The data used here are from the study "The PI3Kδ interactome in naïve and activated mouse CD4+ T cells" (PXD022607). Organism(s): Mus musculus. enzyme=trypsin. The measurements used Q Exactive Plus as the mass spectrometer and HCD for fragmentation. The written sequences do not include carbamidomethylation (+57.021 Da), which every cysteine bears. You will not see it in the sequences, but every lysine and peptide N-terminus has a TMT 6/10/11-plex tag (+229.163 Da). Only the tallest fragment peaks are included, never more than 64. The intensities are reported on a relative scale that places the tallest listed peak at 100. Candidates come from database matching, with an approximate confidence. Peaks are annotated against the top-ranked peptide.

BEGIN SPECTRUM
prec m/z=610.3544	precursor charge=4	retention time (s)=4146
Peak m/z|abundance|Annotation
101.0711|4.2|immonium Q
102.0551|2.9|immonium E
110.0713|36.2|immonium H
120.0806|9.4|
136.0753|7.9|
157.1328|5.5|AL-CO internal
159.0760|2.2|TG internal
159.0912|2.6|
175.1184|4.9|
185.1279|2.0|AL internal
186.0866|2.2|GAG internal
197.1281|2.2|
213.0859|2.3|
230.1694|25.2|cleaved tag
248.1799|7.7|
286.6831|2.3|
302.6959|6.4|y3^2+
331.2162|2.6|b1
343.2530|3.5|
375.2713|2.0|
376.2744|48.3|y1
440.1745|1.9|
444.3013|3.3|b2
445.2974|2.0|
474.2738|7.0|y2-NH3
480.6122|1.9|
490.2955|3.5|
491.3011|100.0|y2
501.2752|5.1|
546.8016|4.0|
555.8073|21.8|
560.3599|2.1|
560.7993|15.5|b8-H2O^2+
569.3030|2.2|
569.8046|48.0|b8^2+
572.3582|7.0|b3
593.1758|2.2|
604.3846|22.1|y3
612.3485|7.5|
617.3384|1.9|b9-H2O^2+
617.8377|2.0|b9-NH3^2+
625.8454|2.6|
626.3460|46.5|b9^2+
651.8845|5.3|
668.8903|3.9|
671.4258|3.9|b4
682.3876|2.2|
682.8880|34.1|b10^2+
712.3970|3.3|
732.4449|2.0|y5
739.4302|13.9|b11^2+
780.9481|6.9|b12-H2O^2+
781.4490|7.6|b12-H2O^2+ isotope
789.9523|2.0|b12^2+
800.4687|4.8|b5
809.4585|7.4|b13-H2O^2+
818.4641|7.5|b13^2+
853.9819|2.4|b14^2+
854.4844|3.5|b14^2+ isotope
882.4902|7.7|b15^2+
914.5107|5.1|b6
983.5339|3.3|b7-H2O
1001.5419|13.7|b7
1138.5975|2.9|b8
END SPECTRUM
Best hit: TIQVENSHLILTGAGALN[+0.9840]K
Conf.: 99%
Molecular formula: C102[13C]8H186N26[15N]2O33; Theoretical neutral mass: 2437.3946 Da; Explained intensity: 82%; Bond coverage: 18 of 18; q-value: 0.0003; Neutral mass: 2437.388 Da; Order not fixed by the main ion series: none